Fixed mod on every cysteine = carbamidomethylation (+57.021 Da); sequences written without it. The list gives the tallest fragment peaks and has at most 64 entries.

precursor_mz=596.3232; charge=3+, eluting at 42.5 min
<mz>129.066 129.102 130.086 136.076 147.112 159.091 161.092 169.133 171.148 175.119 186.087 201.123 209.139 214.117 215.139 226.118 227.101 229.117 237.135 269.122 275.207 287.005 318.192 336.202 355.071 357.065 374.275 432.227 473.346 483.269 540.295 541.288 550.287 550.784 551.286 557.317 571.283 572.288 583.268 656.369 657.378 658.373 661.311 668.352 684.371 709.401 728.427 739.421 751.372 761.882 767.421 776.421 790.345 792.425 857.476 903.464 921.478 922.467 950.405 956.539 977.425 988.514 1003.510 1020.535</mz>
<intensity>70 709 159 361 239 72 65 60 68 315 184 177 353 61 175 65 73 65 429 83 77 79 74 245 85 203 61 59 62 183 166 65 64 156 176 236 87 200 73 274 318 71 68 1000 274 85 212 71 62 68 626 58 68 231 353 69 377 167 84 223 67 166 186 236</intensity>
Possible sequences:
1) HVVFGQVVEGM[Oxidation]DVVKK, probability 0.99
Mods: oxidation on M11; Calculated monoisotopic mass: 1785.9447 Da; Intensity explained: 59%; Precursor neutral mass: 1785.948 Da
Fragment assignments:
y1-H2O	129.102
y1-NH3	130.086
y1	147.112
internal GQ	186.087
internal VE-CO	201.123
a2	209.139
internal VE	229.117
b2	237.135
y2	275.207
b3-H2O	318.192
b3	336.202
y3	374.275
y4	473.346
b4	483.269
b5	540.295
b6	668.352
y7-CH4SO	728.427
a7	739.421
b7	767.421
y7	792.425
y8-CH4SO	857.476
y8-H2O	903.464
y8	921.478
y9-CH4SO	956.539
y9-NH3	1003.510
y9	1020.535

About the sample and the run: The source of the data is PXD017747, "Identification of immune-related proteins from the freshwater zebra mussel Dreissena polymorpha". Derived from Dreissena polymorpha. Enzyme used for proteolysis: trypsin. The peptides were measured on Q Exactive HF.